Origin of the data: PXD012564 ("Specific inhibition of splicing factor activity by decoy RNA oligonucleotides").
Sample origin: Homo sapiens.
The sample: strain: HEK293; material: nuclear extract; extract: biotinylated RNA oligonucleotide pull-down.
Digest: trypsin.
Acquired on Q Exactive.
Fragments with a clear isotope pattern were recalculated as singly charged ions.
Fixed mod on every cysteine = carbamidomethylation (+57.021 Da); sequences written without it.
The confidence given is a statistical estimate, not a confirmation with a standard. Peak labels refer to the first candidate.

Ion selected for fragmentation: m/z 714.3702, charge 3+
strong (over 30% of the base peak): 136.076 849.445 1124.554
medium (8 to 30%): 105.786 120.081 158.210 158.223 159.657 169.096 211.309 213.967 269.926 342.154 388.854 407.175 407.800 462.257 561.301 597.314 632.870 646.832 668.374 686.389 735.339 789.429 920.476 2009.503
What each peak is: 120.08 b2-NH3++ | 136.08 Imm-Y | 169.10 internal PA | 407.18 internal AGFM | 462.26 y4 | 646.83 y12++ | 668.37 b6-H2O | 686.39 b6 | 789.43 y7 | 849.45 b7 | 920.48 y8 | 1124.55 y10
Ranked matches:
- VRTDITYPAGFMDVISIDK	probable
Elemental formula: C96H153N23O30S
Theoretical neutral mass: 2140.0874 Da
Precursor mass error: +0.6 ppm
Matched intensity: 66%
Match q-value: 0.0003
Protein: Small ribosomal subunit protein eS4, X isoform (RPS4X, P62701)
Residues: 76-94
Measured neutral mass: 2140.089 Da
Residues whose order the peaks leave open: V1-T6, P8-A9, G10-F11, D13-I15, S16-K19